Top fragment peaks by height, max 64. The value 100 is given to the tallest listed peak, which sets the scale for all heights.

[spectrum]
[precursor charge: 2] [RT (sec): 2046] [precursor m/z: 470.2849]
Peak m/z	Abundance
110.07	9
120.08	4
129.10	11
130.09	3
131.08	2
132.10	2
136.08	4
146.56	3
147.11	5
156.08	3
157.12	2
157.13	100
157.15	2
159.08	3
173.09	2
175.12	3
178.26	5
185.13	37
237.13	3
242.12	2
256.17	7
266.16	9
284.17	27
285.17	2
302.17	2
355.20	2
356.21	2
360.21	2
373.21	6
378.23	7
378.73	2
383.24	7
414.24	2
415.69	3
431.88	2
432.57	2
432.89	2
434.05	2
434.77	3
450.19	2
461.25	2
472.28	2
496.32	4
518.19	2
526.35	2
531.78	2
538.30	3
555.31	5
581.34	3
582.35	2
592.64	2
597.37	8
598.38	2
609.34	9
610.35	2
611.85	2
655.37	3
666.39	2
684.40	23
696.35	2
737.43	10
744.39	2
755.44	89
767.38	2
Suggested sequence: AIASTLVHK
Match probability: 0.99
Elemental formula: C42H74N12O12 | Calculated monoisotopic mass: 938.5549 Da | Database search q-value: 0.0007 | From protein: Poly(A) polymerase alpha (PAPOLA, P51003) | Location: 263-271 | Taxon: Homo sapiens | Neutral mass: 938.555 Da
Matched peaks:
110.07,imm H
129.10,y1-H2O
130.09,y1-NH3
131.08,internal-AS-CO
147.11,y1
157.13,a2
159.08,internal-AS
185.13,b2
237.13,internal-VH
256.17,b3
266.16,y2-H2O
284.17,y2
302.17,internal-STL
373.21,internal-IAST
383.24,y3
434.77,y8^2+
496.32,y4
597.37,y5
666.39,y6-H2O
684.40,y6
737.43,y7-H2O
755.44,y7

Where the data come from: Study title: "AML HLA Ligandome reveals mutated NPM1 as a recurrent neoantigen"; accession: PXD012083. The sample was taken from Homo sapiens. Sample details: clinical group: acute myeloid leukemia; extract: HLA-bound peptides (immunoprecipitation). The peptides were measured without protease digestion. Note that fragmentation was by HCD.